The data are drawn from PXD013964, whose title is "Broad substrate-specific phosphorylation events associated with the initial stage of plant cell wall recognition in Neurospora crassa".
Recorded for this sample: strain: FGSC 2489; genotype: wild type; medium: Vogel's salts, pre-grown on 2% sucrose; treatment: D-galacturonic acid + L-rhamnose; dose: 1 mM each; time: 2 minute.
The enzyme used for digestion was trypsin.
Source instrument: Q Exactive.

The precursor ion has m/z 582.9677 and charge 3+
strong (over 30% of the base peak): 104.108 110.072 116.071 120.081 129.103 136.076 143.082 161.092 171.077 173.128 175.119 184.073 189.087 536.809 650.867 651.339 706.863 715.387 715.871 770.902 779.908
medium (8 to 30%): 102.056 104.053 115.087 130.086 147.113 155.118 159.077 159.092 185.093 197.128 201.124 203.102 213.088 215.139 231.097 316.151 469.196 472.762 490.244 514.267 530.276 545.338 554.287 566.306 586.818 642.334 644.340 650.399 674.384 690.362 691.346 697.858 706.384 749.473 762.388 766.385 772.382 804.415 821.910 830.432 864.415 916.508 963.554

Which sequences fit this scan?
#1 STEELDREIERLEK (0.99)

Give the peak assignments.
m/z 102.056: E immonium
m/z 129.103: y1-H2O
m/z 130.086: y1-NH3
m/z 147.113: y1
m/z 161.092: a2
m/z 171.077: b2-H2O
m/z 189.087: b2
m/z 536.809: y8^2+
m/z 545.338: y4
m/z 650.867: y10^2+
m/z 674.384: y5
m/z 706.384: y11-H2O^2+
m/z 715.387: y11^2+
m/z 770.902: y12-H2O^2+
m/z 779.908: y12^2+
m/z 830.432: y13^2+
m/z 916.508: y7

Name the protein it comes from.
Nuclear segregation protein (NCU05304, Q7S8Z6), residues 122 to 135.